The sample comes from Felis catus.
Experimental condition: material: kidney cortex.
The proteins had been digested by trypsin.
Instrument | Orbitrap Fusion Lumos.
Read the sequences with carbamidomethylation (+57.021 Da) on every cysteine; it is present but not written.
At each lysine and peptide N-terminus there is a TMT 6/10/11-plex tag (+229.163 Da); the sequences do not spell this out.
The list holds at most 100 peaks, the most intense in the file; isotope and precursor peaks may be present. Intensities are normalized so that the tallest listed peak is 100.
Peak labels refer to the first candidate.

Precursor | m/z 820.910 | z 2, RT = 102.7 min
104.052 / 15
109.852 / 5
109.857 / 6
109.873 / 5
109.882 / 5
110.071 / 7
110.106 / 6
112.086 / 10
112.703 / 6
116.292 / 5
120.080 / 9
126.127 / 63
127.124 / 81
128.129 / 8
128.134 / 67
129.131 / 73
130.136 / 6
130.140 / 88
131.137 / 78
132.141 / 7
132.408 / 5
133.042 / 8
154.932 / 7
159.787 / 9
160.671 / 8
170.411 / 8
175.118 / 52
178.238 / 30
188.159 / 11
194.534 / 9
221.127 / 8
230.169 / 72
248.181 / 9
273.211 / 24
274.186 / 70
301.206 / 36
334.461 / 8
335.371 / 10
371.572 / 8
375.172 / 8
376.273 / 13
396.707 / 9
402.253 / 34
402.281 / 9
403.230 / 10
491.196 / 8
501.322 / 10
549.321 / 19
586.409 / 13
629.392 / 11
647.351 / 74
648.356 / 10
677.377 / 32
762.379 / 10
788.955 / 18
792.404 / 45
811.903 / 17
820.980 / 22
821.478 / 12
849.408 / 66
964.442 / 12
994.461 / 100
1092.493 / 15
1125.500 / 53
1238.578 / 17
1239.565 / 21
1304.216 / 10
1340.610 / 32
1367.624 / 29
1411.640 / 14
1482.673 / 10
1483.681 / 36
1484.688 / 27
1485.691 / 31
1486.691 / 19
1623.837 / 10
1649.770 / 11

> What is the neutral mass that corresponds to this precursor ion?
The neutral mass is 1639.805 Da, from (m/z − 1.00728) × 2.

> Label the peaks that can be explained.
175.118 [y1], 274.186 [y2], 403.230 [y3], 647.351 [y5], 762.379 [y6], 849.408 [y7], 964.442 [y8], 1092.493 [y9], 1239.565 [y10], 1340.610 [y11], 301.206 [b1], 402.253 [b2], 549.321 [b3], 677.377 [b4], 792.404 [b5], 994.461 [b7], 1125.500 [b8], 1238.578 [b9], 1367.624 [b10], 273.211 [a1], 811.903 [parent-H2O(2+)], 104.052 [immonium M], 112.086 [immonium R-NH3], 120.080 [immonium F], 230.169 [intact tag], 126.127 [reporter], 127.124 [reporter], 128.129 [reporter], 128.134 [reporter], 129.131 [reporter], 130.136 [reporter], 130.140 [reporter], 131.137 [reporter], 132.141 [reporter iso1], 648.356 [y5 iso1]

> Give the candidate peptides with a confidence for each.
{"ATFQDSDMLEVR": "confident, 99%"}